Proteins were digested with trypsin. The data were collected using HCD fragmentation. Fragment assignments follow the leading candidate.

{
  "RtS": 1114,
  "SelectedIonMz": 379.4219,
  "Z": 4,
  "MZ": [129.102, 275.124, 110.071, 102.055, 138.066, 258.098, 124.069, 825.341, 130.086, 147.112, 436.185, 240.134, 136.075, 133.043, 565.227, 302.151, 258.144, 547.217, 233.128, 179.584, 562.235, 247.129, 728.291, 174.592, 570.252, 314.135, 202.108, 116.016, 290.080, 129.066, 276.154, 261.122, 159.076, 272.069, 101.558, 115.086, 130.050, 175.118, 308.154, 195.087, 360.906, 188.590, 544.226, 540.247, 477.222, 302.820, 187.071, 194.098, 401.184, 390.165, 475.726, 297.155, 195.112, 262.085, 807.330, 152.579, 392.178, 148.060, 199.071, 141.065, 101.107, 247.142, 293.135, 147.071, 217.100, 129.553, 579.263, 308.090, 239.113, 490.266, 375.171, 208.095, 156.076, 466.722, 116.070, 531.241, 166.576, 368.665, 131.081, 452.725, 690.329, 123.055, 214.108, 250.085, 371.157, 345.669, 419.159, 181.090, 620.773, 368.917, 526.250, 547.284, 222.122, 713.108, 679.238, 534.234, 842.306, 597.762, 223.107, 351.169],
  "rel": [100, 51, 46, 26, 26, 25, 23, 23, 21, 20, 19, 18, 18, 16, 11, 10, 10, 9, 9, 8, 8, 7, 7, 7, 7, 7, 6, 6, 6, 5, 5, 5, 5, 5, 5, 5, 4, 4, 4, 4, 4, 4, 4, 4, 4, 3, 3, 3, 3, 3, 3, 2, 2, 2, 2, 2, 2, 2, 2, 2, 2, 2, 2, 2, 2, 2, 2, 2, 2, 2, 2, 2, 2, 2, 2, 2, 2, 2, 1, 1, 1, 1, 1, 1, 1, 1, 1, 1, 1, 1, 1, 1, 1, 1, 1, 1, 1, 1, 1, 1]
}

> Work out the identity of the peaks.
m/z 101.107: Imm-K
m/z 102.055: Imm-E
m/z 110.071: Imm-H
m/z 129.102: y1-H2O
m/z 130.086: y1-NH3
m/z 131.081: internal-TG-CO
m/z 133.043: Imm-C(cam)
m/z 136.075: Imm-Y
m/z 138.066: b2^2+
m/z 141.065: internal-TG-H2O
m/z 147.112: y1
m/z 159.076: internal-TG
m/z 179.584: b3-H2O^2+
m/z 187.071: internal-GE
m/z 188.590: b3^2+
m/z 208.095: b4-H2O^2+
m/z 217.100: b4^2+
m/z 233.128: internal-PY-CO
m/z 239.113: internal-HT
m/z 247.129: a2
m/z 258.144: y2-H2O
m/z 261.122: internal-PY
m/z 262.085: internal-EC(cam)-CO
m/z 272.069: internal-EC(cam)-H2O
m/z 275.124: b2
m/z 276.154: y2
m/z 290.080: internal-EC(cam)
m/z 345.669: b6^2+
m/z 390.165: internal-PYE
m/z 419.159: y3-NH3
m/z 436.185: y3
m/z 466.722: b8-H2O^2+
m/z 475.726: b8^2+
m/z 477.222: y7^2+
m/z 531.241: b9-H2O^2+
m/z 540.247: b9^2+
m/z 544.226: b5-H2O
m/z 547.217: y4-H2O
m/z 562.235: b5
m/z 565.227: y4
m/z 570.252: y9^2+
m/z 620.773: y10^2+
m/z 679.238: internal-PYEC(cam)E
m/z 690.329: b6
m/z 728.291: y5
m/z 807.330: y6-H2O
m/z 825.341: y6

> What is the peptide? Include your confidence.
HHTGEKPYEC(cam)EK
Confidence: 99%
Other contenders: nothing close

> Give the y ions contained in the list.
y1, y2, y3, y4, y5, y6, y7, y9 and y10.

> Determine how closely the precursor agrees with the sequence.
The m/z should be 379.4228 in theory, so the error is -2.3 ppm.

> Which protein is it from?
Zinc finger protein 260 (ZNF260, Q3ZCT1), residues 104 to 115.